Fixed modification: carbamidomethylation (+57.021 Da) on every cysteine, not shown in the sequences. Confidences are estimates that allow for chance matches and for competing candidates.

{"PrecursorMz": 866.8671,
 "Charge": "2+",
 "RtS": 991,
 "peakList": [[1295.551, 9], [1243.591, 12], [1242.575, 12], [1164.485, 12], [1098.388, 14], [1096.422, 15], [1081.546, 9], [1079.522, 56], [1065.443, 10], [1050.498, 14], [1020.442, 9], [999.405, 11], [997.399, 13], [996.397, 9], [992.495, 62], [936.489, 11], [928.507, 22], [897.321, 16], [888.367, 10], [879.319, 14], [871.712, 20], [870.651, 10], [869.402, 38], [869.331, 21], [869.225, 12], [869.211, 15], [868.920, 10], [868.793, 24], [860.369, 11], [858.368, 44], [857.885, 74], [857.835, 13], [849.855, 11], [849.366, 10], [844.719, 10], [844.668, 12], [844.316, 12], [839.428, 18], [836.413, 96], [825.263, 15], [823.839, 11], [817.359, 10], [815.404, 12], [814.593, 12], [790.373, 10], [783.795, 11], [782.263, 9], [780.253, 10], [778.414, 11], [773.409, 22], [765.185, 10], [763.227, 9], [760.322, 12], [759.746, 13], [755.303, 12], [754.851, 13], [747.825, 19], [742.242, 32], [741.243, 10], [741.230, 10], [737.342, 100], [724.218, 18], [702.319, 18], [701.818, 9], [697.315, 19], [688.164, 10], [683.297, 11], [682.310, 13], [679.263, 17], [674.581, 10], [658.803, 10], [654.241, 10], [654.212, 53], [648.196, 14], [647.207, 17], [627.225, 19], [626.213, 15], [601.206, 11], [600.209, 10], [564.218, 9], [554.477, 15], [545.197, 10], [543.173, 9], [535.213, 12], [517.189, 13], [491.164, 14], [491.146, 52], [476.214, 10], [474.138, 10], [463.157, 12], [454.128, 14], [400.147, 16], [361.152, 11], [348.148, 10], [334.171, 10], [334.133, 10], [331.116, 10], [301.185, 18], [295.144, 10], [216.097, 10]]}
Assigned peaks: y3+ at 301.185 | y7+ at 737.342 | y8+ at 836.413 | y10+ at 992.495 | y11+ at 1079.522 | y12+ at 1242.575 | y13++ at 701.818 | b2+ at 216.097 | b3+ at 331.116 | b4+ at 491.146 | b5+ at 654.212 | b6+ at 741.243 | b8+ at 897.321 | b9+ at 996.397 | y10-CH4SO+ at 928.507 | b6-NH3+ at 724.218 | b7-H2O+ at 780.253 | b8-H2O+ at 879.319 | b10-H2O+ at 1065.443 | a4+ at 463.157 | a5+ at 626.213 | prec-H2O++ at 857.885 | prec-NH3++ at 858.368
Sequences that fit:
* SQDCYSGVVSTTM(ox)GPK	99%
Modified residues: oxidation on M13
Elemental formula: C70H113N19O28S2
Precursor error: -14.3 ppm
Cleavages seen: 8 of 15
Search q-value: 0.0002
Measured neutral mass: 1731.720 Da
Residues the ladder does not order: S1-Q2, G7-V8, S10-M13, G14-K16

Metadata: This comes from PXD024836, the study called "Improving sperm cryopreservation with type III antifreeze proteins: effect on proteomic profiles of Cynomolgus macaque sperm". Conditions of this sample: organism: Macaca fascicularis; material: sperm. Digestion enzyme: trypsin. The data come from timsTOF Pro.